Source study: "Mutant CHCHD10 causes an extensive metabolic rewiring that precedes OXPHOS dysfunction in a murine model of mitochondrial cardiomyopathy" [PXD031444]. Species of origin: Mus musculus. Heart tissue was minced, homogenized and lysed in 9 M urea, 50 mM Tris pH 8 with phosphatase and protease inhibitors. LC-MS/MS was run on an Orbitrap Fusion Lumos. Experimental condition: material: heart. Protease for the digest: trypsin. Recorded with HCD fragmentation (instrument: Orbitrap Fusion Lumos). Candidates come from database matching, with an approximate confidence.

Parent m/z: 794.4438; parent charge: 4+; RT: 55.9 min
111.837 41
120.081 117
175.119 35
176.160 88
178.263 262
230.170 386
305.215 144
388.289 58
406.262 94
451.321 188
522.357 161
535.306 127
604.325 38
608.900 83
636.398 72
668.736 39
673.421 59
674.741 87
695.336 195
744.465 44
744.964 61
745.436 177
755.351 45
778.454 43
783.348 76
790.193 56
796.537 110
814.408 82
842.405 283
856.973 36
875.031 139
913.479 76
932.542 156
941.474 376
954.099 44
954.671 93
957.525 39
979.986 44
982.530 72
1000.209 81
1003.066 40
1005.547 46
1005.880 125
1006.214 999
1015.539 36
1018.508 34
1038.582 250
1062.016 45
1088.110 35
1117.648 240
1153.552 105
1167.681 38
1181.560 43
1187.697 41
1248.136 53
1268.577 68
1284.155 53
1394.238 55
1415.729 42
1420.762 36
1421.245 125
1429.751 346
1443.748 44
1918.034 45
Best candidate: (tmtpro)-TEC(cam)FVPDDK(tmtpro)EEYVK(tmtpro)AK(tmtpro)
Confidence: 99%
Mods: a TMTpro tag on the N-terminus, carbamidomethylation on C3, a TMTpro tag on K9, a TMTpro tag on K14 and a TMTpro tag on K16 | Calculated mass: 3173.7425 Da | Mass error: +1.1 ppm | Share of listed intensity explained: 40% | Bond coverage: 11 of 15 | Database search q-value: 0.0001 | Protein match: Myosin-6 (Myh6, Q02566) | Location: 35-50 | Neutral mass: 3173.746 Da | Residues the ladder does not order: P6-D7, K9-E10, Y12-K14
Fragment ions:
Imm-F: 120.081
cleaved tag: 305.215
b1: 406.262
y1: 451.321
y2: 522.357
b2: 535.306
y5(2+): 608.900
y8(3+): 636.398
y6(2+): 673.421
y9(3+): 674.741
b3: 695.336
y11(3+): 745.436
y12(3+): 778.454
prec-NH3(4+): 790.193
a4: 814.408
b4: 842.405
a5: 913.479
b5: 941.474
y8(2+): 954.099
b11(2+): 979.986
int(PDDK(tmtpro)EE): 1018.508
y11(2+): 1117.648
b7: 1153.552
b8: 1268.577